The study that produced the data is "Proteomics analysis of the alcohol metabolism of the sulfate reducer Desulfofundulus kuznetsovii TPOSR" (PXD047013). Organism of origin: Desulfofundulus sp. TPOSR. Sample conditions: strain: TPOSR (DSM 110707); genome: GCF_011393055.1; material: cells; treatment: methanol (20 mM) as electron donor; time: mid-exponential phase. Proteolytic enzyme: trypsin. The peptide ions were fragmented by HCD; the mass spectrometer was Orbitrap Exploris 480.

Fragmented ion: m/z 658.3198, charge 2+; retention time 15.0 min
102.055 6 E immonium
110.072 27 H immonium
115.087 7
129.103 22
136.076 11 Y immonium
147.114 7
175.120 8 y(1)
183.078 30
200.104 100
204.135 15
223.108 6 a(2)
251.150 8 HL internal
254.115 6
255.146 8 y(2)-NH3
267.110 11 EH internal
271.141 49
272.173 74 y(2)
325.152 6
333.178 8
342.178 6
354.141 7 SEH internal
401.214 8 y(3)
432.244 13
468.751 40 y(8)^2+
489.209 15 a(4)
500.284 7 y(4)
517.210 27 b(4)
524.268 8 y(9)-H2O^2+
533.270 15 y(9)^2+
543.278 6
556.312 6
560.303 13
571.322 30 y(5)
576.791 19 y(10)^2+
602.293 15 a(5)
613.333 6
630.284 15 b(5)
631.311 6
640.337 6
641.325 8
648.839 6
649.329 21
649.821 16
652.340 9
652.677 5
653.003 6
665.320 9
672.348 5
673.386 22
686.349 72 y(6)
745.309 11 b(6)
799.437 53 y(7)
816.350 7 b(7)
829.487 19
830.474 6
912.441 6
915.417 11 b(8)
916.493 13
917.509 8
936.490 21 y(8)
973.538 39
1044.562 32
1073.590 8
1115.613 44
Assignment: YSEHLDAVEPR
Estimated probability: 0.99
Close rivals: -
Modifications: none; Chemical formula: C57H86N16O20; Precursor error: +3.5 ppm; Matched intensity: 47%; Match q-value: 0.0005; Source protein: Endonuclease MutS2 (mutS2, A0A1M6F579); Position in protein: 340-350; Precursor neutral mass: 1314.625 Da; Order not fixed by the main ion series: none
Another precursor seems to contribute: AQAAGSGVIQVEGK/2 at m/z 657.86, with 147.114 = y(1), 200.104 = b(2), 204.135 = y(2), 271.141 = b(3), 333.178 = y(3), 342.178 = b(4), 432.244 = y(4), 560.303 = y(5), 673.386 = y(6), 973.538 = y(10), 1115.613 = y(12)